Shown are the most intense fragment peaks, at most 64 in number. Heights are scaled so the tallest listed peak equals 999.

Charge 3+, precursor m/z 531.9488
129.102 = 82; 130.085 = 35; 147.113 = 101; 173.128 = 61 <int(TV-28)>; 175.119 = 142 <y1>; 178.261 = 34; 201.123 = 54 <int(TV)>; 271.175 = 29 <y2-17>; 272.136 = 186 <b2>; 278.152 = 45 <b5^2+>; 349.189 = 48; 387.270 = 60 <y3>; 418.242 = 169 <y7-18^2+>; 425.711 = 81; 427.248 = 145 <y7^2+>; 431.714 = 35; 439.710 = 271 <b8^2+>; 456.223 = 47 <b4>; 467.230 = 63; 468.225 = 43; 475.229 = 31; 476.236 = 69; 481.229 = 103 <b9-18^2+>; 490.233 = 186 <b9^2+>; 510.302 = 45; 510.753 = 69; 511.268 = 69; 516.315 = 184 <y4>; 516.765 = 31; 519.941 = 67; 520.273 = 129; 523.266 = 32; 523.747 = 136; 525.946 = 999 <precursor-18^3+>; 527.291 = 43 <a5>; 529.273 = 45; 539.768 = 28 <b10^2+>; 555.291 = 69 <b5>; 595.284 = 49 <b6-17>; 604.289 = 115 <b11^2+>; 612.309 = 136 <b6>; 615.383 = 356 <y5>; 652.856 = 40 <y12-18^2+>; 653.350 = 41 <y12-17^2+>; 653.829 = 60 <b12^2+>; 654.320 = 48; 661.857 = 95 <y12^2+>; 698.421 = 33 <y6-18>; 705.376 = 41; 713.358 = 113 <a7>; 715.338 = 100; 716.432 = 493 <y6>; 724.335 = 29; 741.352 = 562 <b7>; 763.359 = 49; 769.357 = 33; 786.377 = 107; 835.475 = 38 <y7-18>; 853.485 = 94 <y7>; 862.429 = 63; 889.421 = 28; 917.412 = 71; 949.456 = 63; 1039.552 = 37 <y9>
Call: RDPSVGEHTVEVLR
Confidence: very high, 99%
Modifications: none | Intensity explained: 73% | Measured neutral mass: 1592.825 Da | Order not shown by the fragments: R1-D2, P3-S4

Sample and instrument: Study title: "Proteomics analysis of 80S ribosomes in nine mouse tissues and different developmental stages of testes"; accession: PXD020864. In terms of species, the sample is from Mus musculus. Experimental condition: material: kidney; time: adult; extract: 80S ribosome (monosome) proteins. The digestion used trypsin. Peptides were fragmented with HCD and the spectra were recorded on Orbitrap Fusion Lumos.